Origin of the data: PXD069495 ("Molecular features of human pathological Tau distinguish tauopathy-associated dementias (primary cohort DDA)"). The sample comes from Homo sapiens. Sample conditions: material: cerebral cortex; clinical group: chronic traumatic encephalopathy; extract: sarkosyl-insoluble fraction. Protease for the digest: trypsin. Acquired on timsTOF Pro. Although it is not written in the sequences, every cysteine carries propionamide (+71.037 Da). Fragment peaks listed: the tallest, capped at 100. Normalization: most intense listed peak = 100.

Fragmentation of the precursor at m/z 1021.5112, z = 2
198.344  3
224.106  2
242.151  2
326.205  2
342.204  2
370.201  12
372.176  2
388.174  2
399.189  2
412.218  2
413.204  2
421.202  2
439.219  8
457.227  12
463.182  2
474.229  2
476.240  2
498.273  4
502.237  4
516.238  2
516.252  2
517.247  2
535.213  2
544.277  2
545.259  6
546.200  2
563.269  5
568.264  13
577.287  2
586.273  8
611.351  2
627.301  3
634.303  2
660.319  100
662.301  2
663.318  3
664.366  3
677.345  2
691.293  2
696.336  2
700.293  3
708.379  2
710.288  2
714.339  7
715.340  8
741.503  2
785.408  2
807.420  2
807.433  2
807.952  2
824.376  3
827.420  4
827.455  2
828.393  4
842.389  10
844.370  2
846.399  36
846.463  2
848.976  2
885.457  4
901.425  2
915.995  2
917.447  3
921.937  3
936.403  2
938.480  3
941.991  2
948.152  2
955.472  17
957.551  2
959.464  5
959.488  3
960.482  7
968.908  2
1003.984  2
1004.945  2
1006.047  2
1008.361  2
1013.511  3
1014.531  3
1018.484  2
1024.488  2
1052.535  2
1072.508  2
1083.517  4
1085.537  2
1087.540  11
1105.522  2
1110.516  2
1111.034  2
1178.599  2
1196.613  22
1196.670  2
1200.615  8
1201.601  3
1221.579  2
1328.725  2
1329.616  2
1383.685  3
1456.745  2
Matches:
#1 (fo)-VELSEQQLQLWPSDVDK (prob. 90%)
Modifications: formylation on the N-terminus
Molecular formula: C90H140N22O32
Theoretical neutral mass: 2041.0004 Da
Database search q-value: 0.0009
Species: Homo sapiens
Measured neutral mass: 2041.008 Da
Residues whose order the peaks leave open: V1-L3, D14-K17
Fragment ions: 476.240 = y4, 563.269 = y5, 660.319 = y6, 846.399 = y7, 959.488 = y8, 1087.540 = y9, 544.277 = y9 2+, 1200.615 = y10, 1456.745 = y12, 370.201 = b3, 457.227 = b4, 586.273 = b5, 714.339 = b6, 842.389 = b7, 955.472 = b8, 1083.517 = b9, 1196.613 = b10, 545.259 = y5-H2O, 828.393 = y7-H2O, 439.219 = b4-H2O, 568.264 = b5-H2O, 824.376 = b7-H2O, 1178.599 = b10-H2O, 342.204 = a3, 242.151 = internal QL, 399.189 = internal PSDV